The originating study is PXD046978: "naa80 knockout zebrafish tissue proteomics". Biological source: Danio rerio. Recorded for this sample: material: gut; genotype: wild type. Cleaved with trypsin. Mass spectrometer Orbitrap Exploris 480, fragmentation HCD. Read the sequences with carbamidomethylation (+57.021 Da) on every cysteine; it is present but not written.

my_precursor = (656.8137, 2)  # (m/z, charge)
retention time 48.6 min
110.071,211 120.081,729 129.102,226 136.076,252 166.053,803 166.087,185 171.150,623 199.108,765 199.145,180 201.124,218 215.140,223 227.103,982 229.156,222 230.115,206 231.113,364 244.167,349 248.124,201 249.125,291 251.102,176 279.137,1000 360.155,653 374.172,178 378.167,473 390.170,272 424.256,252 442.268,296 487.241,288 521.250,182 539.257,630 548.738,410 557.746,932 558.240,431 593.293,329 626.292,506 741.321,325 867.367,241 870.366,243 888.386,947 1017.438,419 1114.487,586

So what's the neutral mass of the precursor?
The m/z less the proton mass (1.00728), all multiplied by 2, is 1311.613 Da.

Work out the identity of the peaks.
248.124 → y2
539.257 → y5
626.292 → y6
741.321 → y7
888.386 → y8
1017.438 → y9
1114.487 → y10
557.746 → y10 2+
199.145 → b2
230.115 → y2-H2O
521.250 → y5-H2O
548.738 → y10-H2O 2+
171.150 → a2
199.108 → internal PE-CO
227.103 → internal PE
374.172 → internal PEF
110.071 → imm H
120.081 → imm F

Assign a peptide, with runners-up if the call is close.
VVPEFDSPGHTQ [firm, 99%]

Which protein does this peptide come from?
Beta-hexosaminidase (hexa, A0A8M9PGT9), residues 258 to 269.

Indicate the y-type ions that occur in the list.
y2, y5, y6, y7, y8, y9 and y10.